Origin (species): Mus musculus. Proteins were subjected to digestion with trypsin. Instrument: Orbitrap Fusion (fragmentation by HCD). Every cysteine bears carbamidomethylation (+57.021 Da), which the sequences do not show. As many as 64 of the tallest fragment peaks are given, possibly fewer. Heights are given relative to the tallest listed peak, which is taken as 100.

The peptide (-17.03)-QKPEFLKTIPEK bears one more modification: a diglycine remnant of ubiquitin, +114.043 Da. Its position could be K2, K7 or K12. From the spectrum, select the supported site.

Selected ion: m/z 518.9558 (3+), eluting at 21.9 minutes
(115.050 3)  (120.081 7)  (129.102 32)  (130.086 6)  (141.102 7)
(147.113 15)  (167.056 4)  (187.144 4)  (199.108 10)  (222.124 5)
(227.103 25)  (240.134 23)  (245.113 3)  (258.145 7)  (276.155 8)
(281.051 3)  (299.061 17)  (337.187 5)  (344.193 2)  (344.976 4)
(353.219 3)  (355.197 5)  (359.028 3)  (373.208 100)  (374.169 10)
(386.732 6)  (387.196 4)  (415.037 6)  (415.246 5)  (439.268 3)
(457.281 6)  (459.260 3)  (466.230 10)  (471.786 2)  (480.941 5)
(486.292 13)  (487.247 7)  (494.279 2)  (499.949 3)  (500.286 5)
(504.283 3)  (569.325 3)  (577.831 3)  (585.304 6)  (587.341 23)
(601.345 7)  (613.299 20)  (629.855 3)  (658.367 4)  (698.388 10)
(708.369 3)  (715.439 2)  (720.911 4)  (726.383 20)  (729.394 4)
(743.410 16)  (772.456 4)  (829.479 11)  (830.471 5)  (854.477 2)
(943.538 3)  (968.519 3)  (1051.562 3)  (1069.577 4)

Site assignment: K7 ((-17.03)-QKPEFLK(+114.04)TIPEK). The site that agrees with b2 at 240.134, b5 at 613.299 and b6 at 726.383 is K7 and not K2. Checked against y1 at 147.113, y3 at 373.208 and y5 at 587.341: K7 fits, no fit for K12.

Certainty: near certain, 99%
Labelled peaks: immonium F at 120.081, y1-18 at 129.102, y1-17 at 130.086, y1 at 147.113, internal PE-28 at 199.108, b2-18 at 222.124, internal PE at 227.103, b2 at 240.134, y2-18 at 258.145, y2 at 276.155, b3 at 337.187, internal K(+114.04)T at 344.193, y3-18 at 355.197, y3 at 373.208, internal PEF at 374.169, y6^2 at 415.246, b4 at 466.230, y7^2 at 471.786, y4 at 486.292, y5-18 at 569.325, a5 at 585.304, y5 at 587.341, b5 at 613.299, y10^2 at 658.367, a6 at 698.388, b6-18 at 708.369, b6 at 726.383, internal PEFLK(+114.04) at 729.394, y6 at 829.479, b7 at 968.519, b8-18 at 1051.562, b8 at 1069.577